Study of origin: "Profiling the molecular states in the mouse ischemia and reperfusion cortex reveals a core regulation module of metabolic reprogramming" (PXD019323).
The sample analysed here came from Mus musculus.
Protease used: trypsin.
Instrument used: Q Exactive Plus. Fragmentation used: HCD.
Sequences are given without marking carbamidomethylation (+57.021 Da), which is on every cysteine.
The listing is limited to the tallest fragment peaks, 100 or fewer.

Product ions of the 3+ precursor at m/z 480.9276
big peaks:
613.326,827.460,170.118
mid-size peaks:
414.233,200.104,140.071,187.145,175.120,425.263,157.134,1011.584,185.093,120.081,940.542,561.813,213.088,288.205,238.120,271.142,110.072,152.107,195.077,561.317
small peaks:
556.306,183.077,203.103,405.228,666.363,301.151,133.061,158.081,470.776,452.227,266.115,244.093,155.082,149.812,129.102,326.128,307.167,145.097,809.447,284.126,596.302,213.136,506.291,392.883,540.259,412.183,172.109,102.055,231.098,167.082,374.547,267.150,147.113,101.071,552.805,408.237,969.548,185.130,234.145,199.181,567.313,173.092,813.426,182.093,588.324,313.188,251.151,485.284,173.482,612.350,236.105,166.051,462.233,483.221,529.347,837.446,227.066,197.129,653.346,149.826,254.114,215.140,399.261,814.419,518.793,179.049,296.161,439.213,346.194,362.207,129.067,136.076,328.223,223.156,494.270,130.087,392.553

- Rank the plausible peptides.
  #1 ETAQAIK[hydroxyisobutyryl]GMHIR [90%]

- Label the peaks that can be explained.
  [(101.071, "Q immonium"), (102.055, "a1"), (110.072, "H immonium"), (145.097, "int(TA-CO)"), (155.082, "int(TA-H2O)"), (157.134, "int(AI-CO)"), (172.109, "int(AQ-CO)"), (173.092, "int(TA)"), (175.120, "y1"), (185.130, "int(AI)"), (200.104, "int(AQ)"), (203.103, "a2"), (213.088, "b2-H2O"), (213.136, "y3++"), (223.156, "int(HI-CO)"), (231.098, "b2"), (251.151, "int(HI)"), (271.142, "int(AQA)"), (284.126, "b3-H2O"), (288.205, "y2"), (301.151, "int(TAQ)"), (307.167, "y5++"), (313.188, "int(QAI)"), (326.128, "int(GMH)"), (328.223, "int(IK[hydroxyisobutyryl])"), (399.261, "int(AIK[hydroxyisobutyryl])"), (408.237, "y3-NH3"), (412.183, "b4-H2O"), (414.233, "y6++"), (425.263, "y3"), (439.213, "int(GMHI)"), (470.776, "y7++"), (483.221, "b5-H2O"), (506.291, "y8++"), (540.259, "int(K[hydroxyisobutyryl]GMH)"), (556.306, "y4"), (561.813, "y9-NH3++"), (596.302, "b6-H2O"), (613.326, "y5"), (827.460, "y6"), (940.542, "y7"), (1011.584, "y8")]

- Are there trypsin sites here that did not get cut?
  No site was missed.

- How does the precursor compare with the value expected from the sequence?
  Theoretical m/z = 480.9258, thus error = +3.8 ppm.

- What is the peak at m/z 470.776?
  That's y7++ at m/z 470.776, in other words the last 7 residues (IKGMHIR), charge 2+.